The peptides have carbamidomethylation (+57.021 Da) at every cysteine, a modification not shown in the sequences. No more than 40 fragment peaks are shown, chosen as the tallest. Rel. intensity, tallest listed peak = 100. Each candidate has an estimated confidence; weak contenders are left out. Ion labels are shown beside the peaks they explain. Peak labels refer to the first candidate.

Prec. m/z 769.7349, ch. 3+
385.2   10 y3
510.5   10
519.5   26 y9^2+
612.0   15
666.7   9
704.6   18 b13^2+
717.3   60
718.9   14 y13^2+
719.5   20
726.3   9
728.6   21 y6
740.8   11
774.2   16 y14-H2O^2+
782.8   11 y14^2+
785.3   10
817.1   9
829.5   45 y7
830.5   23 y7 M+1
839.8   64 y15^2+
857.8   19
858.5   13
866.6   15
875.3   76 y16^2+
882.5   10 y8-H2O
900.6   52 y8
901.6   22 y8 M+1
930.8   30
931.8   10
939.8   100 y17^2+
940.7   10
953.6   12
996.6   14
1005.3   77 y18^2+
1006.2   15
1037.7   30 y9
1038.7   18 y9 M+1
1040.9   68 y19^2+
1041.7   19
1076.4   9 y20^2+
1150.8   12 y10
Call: [+27.9949]-KAAMEALQSQALHATSQQPLR (confidence 0.80) / none of these (confidence 0.20)

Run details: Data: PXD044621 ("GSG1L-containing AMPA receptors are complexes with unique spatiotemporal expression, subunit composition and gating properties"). This sample is of Rattus norvegicus origin. Sample conditions: material: brain membranes; extract: affinity purified protein complexes, in-gel tryptic digest. Enzyme used for proteolysis: trypsin. MS instrument: LTQ Orbitrap Elite. Expect fragment mass errors of up to 0.5 m/z.